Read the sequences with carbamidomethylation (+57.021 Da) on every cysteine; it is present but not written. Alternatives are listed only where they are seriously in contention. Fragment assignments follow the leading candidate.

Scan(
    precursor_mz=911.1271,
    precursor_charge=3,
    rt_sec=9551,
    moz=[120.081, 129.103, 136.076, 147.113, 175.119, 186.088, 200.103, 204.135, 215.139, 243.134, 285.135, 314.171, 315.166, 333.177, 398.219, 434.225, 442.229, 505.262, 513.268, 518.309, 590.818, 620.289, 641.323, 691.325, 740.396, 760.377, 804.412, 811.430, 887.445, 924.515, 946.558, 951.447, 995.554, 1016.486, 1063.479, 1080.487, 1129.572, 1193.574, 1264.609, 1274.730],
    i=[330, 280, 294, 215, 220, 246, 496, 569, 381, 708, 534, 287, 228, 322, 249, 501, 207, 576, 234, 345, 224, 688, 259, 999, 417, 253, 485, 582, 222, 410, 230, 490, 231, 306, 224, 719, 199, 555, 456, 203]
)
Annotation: 147.113 [y1], 204.135 [y2], 333.177 [y3], 434.225 [y4], 505.262 [y5], 620.289 [y6], 691.325 [y7], 804.412 [y8], 951.447 [y9], 1080.487 [y10], 1193.574 [y11], 1264.609 [y12], 243.134 [b2], 314.171 [b3], 129.103 [y1-H2O], 315.166 [y3-H2O], 887.445 [y9-CH4SO], 1016.486 [y10-CH4SO], 1129.572 [y11-CH4SO], 215.139 [a2], 186.088 [int. AN], 200.103 [int. AQ], 442.229 [int. QALE]
Best match: LEAEAQVALANASAQALEM[+15.9949]IADATEGK [0.90]
Modified residues: oxidation on M19 | Formula: C114H191N31O44S | Calculated monoisotopic mass: 2730.3382 Da | Intensity explained: 66% | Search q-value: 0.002 | Stretches of unproven order: L1-E2, E4-Q15

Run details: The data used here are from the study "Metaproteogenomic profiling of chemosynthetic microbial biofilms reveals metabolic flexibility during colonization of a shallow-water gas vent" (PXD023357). Experimental condition: organism: microbial mat metagenome (Epsilon- and Gammaproteobacteria); material: filamentous microbial biofilm; setting: shallow-water marine gas vent, about 3 m depth; extract: total protein, Laemmli buffer and urea, in-gel trypsin digest; method: label-free nanoLC-MS/MS, C18, Q Exactive HF, data-dependent acquisition. Protease for the digest: trypsin.